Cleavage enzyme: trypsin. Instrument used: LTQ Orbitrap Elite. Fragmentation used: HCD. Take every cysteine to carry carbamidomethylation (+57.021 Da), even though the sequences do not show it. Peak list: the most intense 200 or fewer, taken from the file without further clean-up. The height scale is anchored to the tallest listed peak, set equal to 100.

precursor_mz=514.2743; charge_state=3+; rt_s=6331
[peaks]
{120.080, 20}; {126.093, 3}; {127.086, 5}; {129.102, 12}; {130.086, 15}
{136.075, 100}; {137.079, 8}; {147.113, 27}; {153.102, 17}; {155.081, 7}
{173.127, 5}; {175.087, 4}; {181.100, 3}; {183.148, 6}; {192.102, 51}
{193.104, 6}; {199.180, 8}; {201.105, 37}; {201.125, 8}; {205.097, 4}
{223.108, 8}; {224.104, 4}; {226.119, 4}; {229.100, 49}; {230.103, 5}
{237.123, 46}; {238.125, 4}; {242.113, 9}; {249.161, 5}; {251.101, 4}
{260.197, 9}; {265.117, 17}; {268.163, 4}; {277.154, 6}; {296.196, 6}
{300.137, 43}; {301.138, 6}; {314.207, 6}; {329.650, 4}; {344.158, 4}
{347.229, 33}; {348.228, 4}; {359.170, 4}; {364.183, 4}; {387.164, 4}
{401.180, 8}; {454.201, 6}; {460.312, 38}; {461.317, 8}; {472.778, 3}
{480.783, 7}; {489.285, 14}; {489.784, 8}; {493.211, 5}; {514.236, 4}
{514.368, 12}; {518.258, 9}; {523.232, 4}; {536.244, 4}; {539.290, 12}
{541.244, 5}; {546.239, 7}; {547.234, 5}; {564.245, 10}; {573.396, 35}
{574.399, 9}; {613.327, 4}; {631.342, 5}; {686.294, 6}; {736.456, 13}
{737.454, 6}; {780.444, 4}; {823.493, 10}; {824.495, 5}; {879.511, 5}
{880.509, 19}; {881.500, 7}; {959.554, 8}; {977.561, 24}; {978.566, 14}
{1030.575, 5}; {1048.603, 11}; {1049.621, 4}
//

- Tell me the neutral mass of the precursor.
  Neutral mass = 3 × (m/z − 1.00728) = 1539.801 Da.

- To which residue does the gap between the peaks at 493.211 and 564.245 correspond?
  Gap: 71.034 | Match: alanine (A) | Residue mass: 71.037

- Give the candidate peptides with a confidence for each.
  YTPMAPGSYLISIK (confident, 99%)

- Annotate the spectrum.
  127.086 → int. PG-CO
129.102 → y1-H2O
130.086 → y1-NH3
136.075 → immonium Y
137.079 → immonium Y 13C
147.113 → y1
155.081 → int. PG
173.127 → int. IS-CO
201.105 → int. PM-CO
201.125 → int. IS
223.108 → int. SY-CO
224.104 → int. PGS-H2O
226.119 → int. APG
229.100 → int. PM
230.103 → int. PM 13C
237.123 → a2
238.125 → a2 13C
242.113 → int. PGS
249.161 → int. YL-CO
251.101 → int. SY
260.197 → y2
265.117 → b2
277.154 → int. YL
296.196 → int. LIS-H2O
300.137 → int. PMA
301.138 → int. PMA 13C
314.207 → int. LIS
344.158 → b3-H2O
347.229 → y3
364.183 → int. SYL
460.312 → y4
461.317 → y4 13C
489.285 → y9 2+
489.784 → y9 2+ 13C
493.211 → b4
518.258 → int. PGSYL
541.244 → int. PMAPGS
546.239 → b5-H2O
564.245 → b5
573.396 → y5
574.399 → y5 13C
631.342 → int. PGSYLI
736.456 → y6
737.454 → y6 13C
823.493 → y7
824.495 → y7 13C
880.509 → y8
959.554 → y9-H2O
977.561 → y9
978.566 → y9 13C
1048.603 → y10

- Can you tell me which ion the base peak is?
  The signal at m/z 136.075 is annotated immonium Y: the immonium ion of tyrosine.

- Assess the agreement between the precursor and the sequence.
  Against the calculated m/z of 514.2742, the error is +0.2 ppm.